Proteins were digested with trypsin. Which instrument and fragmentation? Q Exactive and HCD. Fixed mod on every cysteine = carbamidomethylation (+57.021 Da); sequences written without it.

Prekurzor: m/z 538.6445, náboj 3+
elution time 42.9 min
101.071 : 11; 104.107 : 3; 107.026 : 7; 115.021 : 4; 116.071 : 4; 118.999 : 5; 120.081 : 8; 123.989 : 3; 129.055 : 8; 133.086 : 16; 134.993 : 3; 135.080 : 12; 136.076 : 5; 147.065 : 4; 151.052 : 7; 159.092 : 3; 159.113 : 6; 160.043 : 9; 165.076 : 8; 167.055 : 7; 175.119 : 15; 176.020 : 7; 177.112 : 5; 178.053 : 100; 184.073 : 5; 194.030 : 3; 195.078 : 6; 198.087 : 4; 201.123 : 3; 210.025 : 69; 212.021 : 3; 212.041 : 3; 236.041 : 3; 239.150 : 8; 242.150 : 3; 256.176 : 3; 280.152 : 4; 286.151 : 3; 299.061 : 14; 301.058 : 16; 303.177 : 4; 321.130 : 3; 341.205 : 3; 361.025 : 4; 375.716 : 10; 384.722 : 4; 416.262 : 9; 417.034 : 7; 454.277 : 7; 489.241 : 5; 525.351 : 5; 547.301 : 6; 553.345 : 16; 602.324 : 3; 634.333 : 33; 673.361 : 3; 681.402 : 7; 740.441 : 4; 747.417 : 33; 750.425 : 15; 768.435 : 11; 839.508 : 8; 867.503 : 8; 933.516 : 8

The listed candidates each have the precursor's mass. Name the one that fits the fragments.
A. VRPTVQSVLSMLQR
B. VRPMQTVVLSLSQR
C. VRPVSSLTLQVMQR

A, that is, VRPTVQSVLSMLQR. How many b and y ions does each candidate match? 15 for A, 3 for B and 3 for C.

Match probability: 99%
Labelled peaks: y1 175.119 | y2 303.177 | y3 416.262 | y4 547.301 | y5 634.333 | y6 747.417 | y8 933.516 | b2 256.176 | b4 454.277 | b5 553.345 | b6 681.402 | b6^2 341.205 | b7 768.435 | b7^2 384.722 | b8 867.503 | y2-NH3 286.151 | b2-NH3 239.150 | b2-NH3^2 120.081 | b7-H2O 750.425 | b7-H2O^2 375.716 | a5 525.351 | a7 740.441 | a8 839.508 | immonium Q 101.071